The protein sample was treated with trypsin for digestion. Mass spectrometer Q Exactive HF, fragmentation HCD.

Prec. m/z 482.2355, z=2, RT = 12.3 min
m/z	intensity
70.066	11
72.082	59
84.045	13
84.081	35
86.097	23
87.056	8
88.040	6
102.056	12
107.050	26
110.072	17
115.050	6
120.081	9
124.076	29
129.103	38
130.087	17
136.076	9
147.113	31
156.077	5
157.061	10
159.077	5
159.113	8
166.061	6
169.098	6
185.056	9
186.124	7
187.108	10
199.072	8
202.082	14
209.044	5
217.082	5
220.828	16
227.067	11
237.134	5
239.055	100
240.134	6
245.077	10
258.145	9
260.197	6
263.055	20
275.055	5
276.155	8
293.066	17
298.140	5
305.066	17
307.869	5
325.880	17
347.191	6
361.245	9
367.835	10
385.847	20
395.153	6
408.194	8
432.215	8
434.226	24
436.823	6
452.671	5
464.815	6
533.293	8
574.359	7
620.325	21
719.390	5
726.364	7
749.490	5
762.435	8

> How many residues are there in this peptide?
A total of 9 residues.

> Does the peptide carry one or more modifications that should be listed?
No, none to report.

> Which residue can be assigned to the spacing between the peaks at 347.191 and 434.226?
That is a gap of 87.035, so it matches serine (S) (residue mass 87.032).

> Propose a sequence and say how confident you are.
EDVSVSAEK [confident]

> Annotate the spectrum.
147.113 = y(1) +K, 276.155 = y(2) +E, 347.191 = y(3) +A, 434.226 = y(4) +S, 533.293 = y(5) +V, 620.325 = y(6) +S, 719.390 = y(7) +V, 245.077 = b(2) +ED, 129.103 = y(1)-H2O, 130.087 = y(1)-NH3, 258.145 = y(2)-H2O, 227.067 = b(2)-H2O, 102.056 = a(1), 217.082 = a(2), 72.082 = imm V, 84.045 = imm E-H2O, 84.081 = imm K-NH3, 88.040 = imm D